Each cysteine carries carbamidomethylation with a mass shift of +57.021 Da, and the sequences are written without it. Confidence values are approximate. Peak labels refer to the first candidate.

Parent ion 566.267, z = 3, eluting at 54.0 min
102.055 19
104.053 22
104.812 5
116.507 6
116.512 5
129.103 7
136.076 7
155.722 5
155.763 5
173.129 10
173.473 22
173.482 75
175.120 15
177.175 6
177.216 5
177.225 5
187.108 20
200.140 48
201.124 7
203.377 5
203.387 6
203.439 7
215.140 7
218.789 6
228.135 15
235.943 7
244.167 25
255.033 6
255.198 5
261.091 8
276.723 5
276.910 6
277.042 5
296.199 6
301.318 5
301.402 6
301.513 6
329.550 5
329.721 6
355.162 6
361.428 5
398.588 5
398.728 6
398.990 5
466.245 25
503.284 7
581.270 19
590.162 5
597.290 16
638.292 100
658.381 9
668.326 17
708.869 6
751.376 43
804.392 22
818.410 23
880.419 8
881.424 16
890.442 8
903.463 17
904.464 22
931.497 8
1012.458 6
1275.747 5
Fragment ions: 638.292 [y5+] | 751.376 [y6+] | 466.245 [y3+] | 104.053 [M immonium] | 102.055 [E immonium] | 581.270 [y4+] | 668.326 [b7-H2O+] | 597.290 [b6-H2O+] | 175.120 [y1+] | 880.419 [y7+] | 215.140 [a2+] | 136.076 [Y immonium]
Interpretation: LEEAATAMELGDYQR
Confidence in the match: good
Modified residues: none; Formula: C71H113N19O27S; Theoretical neutral mass: 1695.7774 Da; Backbone bonds with an ion: 6 of 14; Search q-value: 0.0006; From protein: Ancillary SecYEG translocon subunit/Cell division coordinator CpoB TPR domain-containing protein (DVU_1952, Q72AP0); Residues: 111-125; Taxon: Nitratidesulfovibrio vulgaris; Order not fixed by the main ion series: L1-M8, Y13-Q14

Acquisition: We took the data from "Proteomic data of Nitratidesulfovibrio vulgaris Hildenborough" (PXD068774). Sample: Nitratidesulfovibrio vulgaris str. Hildenborough. The study examines how the sulfonamide antibiotic sulfamethoxazole (SMX) affects the physiology and proteome of the sulfate-reducing bacterium Nitratidesulfovibrio vulgaris Hildenborough, which transforms SMX anaerobically. Triplicate cultures grown on hydrogen plus acetate with sulfate, with or without 100 µM SMX, and SMX cultures grown with lactate and sulfate were harvested in stationary phase for label-free shotgun proteomics. Conditions of this sample: strain: Hildenborough DSM 644; material: whole cell pellet; treatment: no sulfamethoxazole; dose: 0 µM; medium: hydrogen, acetate, sulfate; time: day 31, late stationary phase; extract: tryptic digest of crude extract. Digested with trypsin. How were the spectra acquired? On Orbitrap Fusion, using HCD.